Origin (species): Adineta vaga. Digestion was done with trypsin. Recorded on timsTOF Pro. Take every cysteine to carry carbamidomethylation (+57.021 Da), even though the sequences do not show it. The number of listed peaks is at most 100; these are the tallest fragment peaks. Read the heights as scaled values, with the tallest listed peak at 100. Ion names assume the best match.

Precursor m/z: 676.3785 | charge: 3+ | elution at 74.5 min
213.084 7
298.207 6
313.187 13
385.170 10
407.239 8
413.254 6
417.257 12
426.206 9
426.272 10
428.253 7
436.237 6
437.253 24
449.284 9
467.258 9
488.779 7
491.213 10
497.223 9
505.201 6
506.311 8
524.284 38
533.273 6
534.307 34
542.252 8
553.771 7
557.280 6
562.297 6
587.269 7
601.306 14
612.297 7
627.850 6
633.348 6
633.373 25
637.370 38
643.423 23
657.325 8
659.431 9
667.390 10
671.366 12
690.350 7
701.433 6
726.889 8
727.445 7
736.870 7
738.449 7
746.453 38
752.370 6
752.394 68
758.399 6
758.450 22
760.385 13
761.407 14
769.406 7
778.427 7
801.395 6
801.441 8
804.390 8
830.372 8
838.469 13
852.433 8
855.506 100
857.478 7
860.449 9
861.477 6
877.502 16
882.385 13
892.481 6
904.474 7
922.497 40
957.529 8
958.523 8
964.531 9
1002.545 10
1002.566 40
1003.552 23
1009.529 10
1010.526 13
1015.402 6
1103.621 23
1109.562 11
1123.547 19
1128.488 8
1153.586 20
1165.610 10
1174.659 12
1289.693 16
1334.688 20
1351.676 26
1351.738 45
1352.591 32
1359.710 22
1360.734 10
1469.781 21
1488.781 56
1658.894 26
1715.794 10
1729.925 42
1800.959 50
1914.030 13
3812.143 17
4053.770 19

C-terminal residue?
Arginine (R)

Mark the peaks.
- 417.257: y_3
- 643.423: y_5
- 758.450: y_6
- 855.506: y_7
- 428.253: y_7(2+)
- 1002.566: y_8
- 1103.621: y_9
- 1174.659: y_10
- 1289.693: y_11
- 1360.734: y_12
- 1488.781: y_13
- 801.441: y_14(2+)
- 1658.894: y_15
- 1729.925: y_16
- 1800.959: y_17
- 1914.030: y_18
- 957.529: y_18(2+)
- 298.207: b_3
- 426.272: b_5
- 738.449: b_8
- 838.469: y_7-NH3
- 892.481: y_17-NH3(2+)
- 313.187: int(IQA)

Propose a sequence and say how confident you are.
LLAAGIQADATFPDLLNKR
Probability correct: 0.99
Next best: n/a

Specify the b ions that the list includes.
b3, b5 and b8.

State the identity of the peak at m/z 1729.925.
m/z 1729.925 = y_16; the last 16 residues (AGIQADATFPDLLNKR), charge 1+.

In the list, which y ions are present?
y3, y5, y6, y7, y8, y9, y10, y11, y12, y13, y14, y15, y16, y17 and y18.